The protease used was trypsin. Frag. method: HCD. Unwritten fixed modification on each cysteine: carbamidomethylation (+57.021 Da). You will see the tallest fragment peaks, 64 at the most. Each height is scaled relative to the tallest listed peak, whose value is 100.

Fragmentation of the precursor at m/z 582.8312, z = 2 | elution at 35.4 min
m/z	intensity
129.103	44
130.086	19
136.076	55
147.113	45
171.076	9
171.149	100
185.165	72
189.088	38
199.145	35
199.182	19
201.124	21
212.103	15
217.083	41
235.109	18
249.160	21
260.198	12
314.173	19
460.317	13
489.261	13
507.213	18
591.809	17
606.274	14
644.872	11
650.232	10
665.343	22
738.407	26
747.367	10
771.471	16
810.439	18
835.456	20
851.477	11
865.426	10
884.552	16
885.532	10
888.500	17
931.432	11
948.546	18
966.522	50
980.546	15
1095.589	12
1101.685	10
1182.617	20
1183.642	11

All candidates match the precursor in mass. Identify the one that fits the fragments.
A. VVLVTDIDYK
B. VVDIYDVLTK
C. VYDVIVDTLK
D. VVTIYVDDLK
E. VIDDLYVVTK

Which one? B, VVDIYDVLTK.

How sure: high
Labelled peaks: a2+ (171.149), immonium Y (136.076), y8+ (966.522), y1+ (147.113), y1-H2O+ (129.103), b2+ (199.145), y6+ (738.407), b3+ (314.173), y1-NH3+ (130.086), DIYD internal (507.213), y4+ (460.317), y7+ (851.477)